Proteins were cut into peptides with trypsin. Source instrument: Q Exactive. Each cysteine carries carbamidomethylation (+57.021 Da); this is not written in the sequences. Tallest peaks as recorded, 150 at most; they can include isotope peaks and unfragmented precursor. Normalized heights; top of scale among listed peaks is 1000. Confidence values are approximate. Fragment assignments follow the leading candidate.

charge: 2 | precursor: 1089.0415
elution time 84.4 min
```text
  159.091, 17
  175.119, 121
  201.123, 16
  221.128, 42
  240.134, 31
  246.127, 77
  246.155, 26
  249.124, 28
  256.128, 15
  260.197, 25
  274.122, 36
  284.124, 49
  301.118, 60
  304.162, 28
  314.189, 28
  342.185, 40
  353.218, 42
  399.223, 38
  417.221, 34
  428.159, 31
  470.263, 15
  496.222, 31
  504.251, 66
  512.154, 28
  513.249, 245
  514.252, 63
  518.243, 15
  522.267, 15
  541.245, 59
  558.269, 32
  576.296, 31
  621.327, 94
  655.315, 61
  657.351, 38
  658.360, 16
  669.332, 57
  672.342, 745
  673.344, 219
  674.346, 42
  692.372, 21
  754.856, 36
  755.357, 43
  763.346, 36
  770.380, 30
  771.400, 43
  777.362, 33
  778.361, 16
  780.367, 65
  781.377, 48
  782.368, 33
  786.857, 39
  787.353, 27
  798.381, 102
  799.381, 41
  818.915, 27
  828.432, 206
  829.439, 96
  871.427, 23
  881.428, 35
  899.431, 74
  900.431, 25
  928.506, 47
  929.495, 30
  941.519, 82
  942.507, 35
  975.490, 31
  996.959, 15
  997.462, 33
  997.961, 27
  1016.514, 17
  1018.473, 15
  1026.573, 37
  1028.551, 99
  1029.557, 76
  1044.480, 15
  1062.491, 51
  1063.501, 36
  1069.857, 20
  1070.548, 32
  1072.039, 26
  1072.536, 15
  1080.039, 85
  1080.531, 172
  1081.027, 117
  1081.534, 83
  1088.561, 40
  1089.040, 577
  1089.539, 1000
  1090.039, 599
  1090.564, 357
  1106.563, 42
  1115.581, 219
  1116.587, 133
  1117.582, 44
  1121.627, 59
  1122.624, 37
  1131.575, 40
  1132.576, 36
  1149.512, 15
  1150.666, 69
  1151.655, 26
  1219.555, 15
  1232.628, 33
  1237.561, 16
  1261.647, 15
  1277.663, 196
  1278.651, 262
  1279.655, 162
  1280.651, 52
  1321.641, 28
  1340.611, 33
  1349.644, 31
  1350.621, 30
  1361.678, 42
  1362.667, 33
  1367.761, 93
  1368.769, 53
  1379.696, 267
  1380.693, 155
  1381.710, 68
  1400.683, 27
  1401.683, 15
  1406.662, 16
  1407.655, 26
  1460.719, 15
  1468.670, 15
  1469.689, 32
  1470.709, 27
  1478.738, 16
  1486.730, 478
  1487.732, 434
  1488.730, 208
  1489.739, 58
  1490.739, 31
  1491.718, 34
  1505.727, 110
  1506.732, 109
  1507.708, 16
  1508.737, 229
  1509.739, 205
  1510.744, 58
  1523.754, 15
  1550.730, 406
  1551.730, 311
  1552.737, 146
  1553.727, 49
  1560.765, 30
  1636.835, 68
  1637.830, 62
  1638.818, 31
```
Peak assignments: 175.119 (y1 +R), 246.155 (y2 +A), 417.221 (y4 +GN), 504.251 (y5 +S), 672.342 (y7 +PA), 771.400 (y8 +V), 828.432 (y9 +G), 941.519 (y10 +L), 1028.551 (y11 +S), 1115.581 (y12 +S), 1278.651 (y13 +Y), 1379.696 (y14 +T), 1508.737 (y15 +E), 1636.835 (y16 +K), 818.915 (y16^2+), 274.122 (b2 +CL), 428.159 (b4 +N(-nh3)G), 541.245 (b5 +L), 669.332 (b6 +K), 798.381 (b7 +E), 899.431 (b8 +T), 1062.491 (b9 +Y), 1149.512 (b10 +S), 1349.644 (b12 +SL), 1406.662 (b13 +G), 1505.727 (b14 +V), 558.269 (y6-NH3), 655.315 (y7-NH3), 1361.678 (y14-H2O), 1491.718 (y15-NH3), 780.367 (b7-H2O), 881.428 (b8-H2O), 1044.480 (b9-H2O), 246.127 (a2), 513.249 (a5), 1321.641 (a12), 1080.039 (p-H2O^2+), 1080.531 (p-NH3^2+), 1089.040 (p^2+), 201.123 (int(SL)), 256.128 (int(PAS)), 514.252 (a5 iso1), 673.344 (y7 iso1), 674.346 (y7 iso2), 781.377 (b7-H2O iso1), 799.381 (b7 iso1), 829.439 (y9 iso1), 900.431 (b8 iso1), 1029.557 (y11 iso1), 1063.501 (b9 iso1), 1081.027 (p-NH3^2+ iso1), 1081.534 (p-NH3^2+ iso2), 1089.539 (p^2+ iso1), 1090.039 (p^2+ iso2), 1116.587 (y12 iso1), 1117.582 (y12 iso2), 1279.655 (y13 iso1), 1280.651 (y13 iso2), 1380.693 (y14 iso1), 1407.655 (b13 iso1), 1506.732 (b14 iso1), 1509.739 (y15 iso1), 1510.744 (y15 iso2), 1637.830 (y16 iso1)
Peptide: CLN(-nh3)GLKETYSSLGVPASGNAR (confidence 0.70)